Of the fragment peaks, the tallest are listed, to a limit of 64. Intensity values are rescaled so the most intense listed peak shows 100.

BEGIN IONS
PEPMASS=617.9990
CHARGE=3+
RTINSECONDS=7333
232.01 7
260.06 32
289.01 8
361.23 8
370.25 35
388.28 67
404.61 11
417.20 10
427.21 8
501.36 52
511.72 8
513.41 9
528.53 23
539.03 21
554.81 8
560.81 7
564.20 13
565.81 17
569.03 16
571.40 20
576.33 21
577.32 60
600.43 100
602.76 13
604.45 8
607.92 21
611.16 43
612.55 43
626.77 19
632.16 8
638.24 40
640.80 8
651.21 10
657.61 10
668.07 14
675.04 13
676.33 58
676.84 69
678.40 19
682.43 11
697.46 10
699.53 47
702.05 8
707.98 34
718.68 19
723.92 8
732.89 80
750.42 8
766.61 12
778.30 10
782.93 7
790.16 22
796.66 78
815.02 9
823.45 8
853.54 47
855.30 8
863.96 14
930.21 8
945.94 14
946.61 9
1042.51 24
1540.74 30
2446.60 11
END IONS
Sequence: KC[+57.0215]VDEFGADMVVLQLK
Reliability: confident
Calculated monoisotopic mass: 1850.9270 Da | Precursor error: +26.0 ppm | Backbone bonds with an ion: 9 of 15 | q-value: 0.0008 | Source protein: Acetyl-CoA decarbonylase/synthase complex, subunit delta (cdhD, A0A975BGJ1) | Observed mass: 1850.975 Da | Order not shown by the fragments: K1-C2, V3-E5, F6-D9
Ions assigned: 260.06 (y2), 289.01 (b2), 370.25 (y3-H2O or b3-H2O), 388.28 (y3), 501.36 (y4), 511.72 (b9²⁺), 528.53 (y10-H2O²⁺), 577.32 (b10²⁺), 600.43 (y5), 611.16 (y11²⁺), 626.77 (b11²⁺), 632.16 (b5), 676.33 (b12²⁺), 682.43 (y6-NH3), 699.53 (y6), 723.92 (b13-H2O²⁺ or y13-H2O²⁺), 732.89 (y13²⁺ or b13²⁺), 796.66 (b14²⁺), 853.54 (b15²⁺)

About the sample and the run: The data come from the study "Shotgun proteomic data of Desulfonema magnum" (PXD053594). Species: Desulfonema magnum str. Montpellier. Sample details: material: cells; medium: butyrate; extract: whole-cell lysate, in-solution tryptic digest (shotgun). The proteins were cleaved with trypsin. Note that the instrument was Bruker Daltonics amaZon series. MS2 resolution: low (0.5 m/z tolerance).